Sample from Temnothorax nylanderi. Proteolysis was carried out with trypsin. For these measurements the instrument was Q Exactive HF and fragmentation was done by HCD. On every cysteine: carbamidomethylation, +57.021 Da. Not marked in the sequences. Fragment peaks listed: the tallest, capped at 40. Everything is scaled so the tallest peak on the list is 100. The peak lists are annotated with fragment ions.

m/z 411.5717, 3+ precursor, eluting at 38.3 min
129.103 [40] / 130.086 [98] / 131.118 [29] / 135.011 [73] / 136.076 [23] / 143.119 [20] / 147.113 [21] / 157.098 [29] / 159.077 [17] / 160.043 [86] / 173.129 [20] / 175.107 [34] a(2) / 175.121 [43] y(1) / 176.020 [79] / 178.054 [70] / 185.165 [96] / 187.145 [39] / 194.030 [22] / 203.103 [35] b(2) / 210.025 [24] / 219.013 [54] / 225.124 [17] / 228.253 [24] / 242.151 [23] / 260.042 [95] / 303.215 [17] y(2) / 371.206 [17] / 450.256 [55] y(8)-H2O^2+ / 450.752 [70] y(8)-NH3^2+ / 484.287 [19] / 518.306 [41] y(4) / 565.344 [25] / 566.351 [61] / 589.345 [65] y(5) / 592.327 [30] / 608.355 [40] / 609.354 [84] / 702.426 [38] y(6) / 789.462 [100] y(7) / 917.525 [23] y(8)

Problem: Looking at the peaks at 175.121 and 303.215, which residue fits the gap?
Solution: Spacing 128.094 -> lysine (K), residue mass 128.095.

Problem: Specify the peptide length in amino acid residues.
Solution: 11 amino acid residues.

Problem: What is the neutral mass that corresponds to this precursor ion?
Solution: 1231.693 Da, where the mass equals 3 times (m/z − 1.00728).

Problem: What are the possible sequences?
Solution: TTLQSLANTKR
P(correct): 0.99
Runners-up: none close

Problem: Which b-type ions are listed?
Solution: b2.

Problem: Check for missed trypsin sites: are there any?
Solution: 1 missed: after K10.

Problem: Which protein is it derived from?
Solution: Vitellogenin-3-like (LOC112462905, A0A6J1QVR6, Temnothorax curvispinosus), residues 460 to 470; the same sequence is also encoded elsewhere (other genes: 2).